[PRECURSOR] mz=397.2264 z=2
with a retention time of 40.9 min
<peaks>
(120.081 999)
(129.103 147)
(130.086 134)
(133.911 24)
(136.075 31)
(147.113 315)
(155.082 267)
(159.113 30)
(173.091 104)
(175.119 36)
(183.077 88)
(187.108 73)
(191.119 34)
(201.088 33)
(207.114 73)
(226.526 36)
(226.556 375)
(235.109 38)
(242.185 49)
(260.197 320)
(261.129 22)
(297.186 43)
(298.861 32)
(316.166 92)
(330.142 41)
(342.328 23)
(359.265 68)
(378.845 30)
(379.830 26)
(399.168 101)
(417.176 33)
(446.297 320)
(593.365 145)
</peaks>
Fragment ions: 147.113 y1 +K | 260.197 y2 +L | 359.265 y3 +V | 446.297 y4 +S | 593.365 y5 +F | 297.186 y5 2+ | 201.088 b2 +EA | 129.103 y1-H2O | 130.086 y1-NH3 | 242.185 y2-H2O | 183.077 b2-H2O | 330.142 b3-H2O | 417.176 b4-H2O | 173.091 a2 | 159.113 internal SV-CO | 187.108 internal SV | 207.114 internal FS-CO | 235.109 internal FS | 120.081 F immonium
Top hit: EAFSVLK (0.99)
Mods: none
Molecular formula: C37H60N8O11
Precursor mass error: +0.1 ppm
Explained intensity: 73%
Bonds covered: 5 of 6
From protein: Acetohydroxy-acid reductoisomerase (DAEQUDRAFT_722461, A0A165T2U1)
Location: 213-219
Observed mass: 792.438 Da
Order not fixed by the main ion series: E1-A2

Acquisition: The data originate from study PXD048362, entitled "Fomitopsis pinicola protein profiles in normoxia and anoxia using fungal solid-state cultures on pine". Source species: Fomitopsis pinicola. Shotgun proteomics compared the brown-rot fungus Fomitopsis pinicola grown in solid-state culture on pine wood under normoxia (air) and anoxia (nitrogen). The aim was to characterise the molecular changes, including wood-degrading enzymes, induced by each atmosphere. The digestion used trypsin. For these measurements the instrument was Orbitrap Exploris 480.